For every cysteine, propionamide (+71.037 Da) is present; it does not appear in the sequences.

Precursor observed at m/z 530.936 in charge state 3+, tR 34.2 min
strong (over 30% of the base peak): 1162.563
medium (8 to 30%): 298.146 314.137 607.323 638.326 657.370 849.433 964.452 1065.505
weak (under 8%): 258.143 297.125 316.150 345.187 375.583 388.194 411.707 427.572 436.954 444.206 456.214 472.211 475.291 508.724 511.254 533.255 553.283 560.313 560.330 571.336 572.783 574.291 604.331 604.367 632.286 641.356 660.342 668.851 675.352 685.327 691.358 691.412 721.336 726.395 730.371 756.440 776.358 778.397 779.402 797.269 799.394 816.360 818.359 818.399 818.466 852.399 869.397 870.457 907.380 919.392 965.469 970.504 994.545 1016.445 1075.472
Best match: DLSIPTDASSEKAEK [almost certain, 99%]
Monoisotopic mass: 1589.7784 Da
Explained intensity: 51%
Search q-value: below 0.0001
Taxon: Homo sapiens
Precursor neutral mass: 1589.786 Da
Order not fixed by the main ion series: D1-S3, K12-K15
Assigned peaks:
ion	m/z
y2-H2O+	258.143
int. PTD	314.137
b3+	316.150
y4+	475.291
y10++	533.255
y11-H2O++	572.783
y5+	604.331
y12++	638.326
y6+	691.358
y7+	778.397
y8+	849.433
y9+	964.452
y10+	1065.505
y11+	1162.563

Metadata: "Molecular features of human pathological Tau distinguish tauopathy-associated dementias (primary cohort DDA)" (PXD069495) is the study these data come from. The sample originates from Homo sapiens. The proteins were cleaved with trypsin. The experiment used timsTOF Pro as its mass spectrometer.